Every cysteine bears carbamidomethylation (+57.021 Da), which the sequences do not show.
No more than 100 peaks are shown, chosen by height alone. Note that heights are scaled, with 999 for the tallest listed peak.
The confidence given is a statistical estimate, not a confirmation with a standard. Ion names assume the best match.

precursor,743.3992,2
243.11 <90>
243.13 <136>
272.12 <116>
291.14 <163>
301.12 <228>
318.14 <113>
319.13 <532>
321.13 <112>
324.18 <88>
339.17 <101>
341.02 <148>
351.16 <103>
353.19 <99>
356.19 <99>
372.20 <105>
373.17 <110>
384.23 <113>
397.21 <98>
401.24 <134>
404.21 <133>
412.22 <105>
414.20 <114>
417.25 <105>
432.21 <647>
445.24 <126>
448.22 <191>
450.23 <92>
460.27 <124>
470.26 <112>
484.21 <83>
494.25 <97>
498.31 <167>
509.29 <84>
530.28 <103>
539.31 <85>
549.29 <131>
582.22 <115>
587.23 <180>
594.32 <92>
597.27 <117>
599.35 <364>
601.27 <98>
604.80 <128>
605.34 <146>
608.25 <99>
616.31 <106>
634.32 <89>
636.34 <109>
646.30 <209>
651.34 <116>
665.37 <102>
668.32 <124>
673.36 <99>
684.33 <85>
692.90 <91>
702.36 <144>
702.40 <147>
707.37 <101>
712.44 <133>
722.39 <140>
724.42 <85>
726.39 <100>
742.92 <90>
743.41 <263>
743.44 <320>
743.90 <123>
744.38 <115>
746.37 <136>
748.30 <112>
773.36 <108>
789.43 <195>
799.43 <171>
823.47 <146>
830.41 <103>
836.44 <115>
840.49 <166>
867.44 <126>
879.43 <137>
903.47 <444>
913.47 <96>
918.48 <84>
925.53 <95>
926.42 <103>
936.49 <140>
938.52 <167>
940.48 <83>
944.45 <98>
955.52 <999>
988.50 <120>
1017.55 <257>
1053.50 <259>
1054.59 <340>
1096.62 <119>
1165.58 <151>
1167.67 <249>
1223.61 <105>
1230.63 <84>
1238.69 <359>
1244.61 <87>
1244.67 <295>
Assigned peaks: 291.14 = a2+ | 301.12 = b2-H2O+ | 319.13 = b2+ | 404.21 = a3+ | 414.20 = b3-H2O+ | 432.21 = b3+ | 498.31 = y4+ | 599.35 = y5+ | 646.30 = b5+ | 712.44 = y6+ | 823.47 = y7-NH3+ | 840.49 = y7+ | 955.52 = y8+ | 988.50 = b8+ | 1054.59 = y9+ | 1167.67 = y10+
Proposed sequence: [+42.0106]-FELVDQLTHLTK [85%]
Elemental formula: C68H108N16O21 | Error: -2.5 ppm | Intensity explained: 30% | Cleavages seen: 7 of 11 | Observed mass: 1484.784 Da

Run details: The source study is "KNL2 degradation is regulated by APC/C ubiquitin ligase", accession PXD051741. In terms of species, the sample is from Arabidopsis thaliana. Experimental condition: extract: IgG bead affinity purification, in-gel tryptic digest. Protease for the digest: trypsin. Spectra from maXis.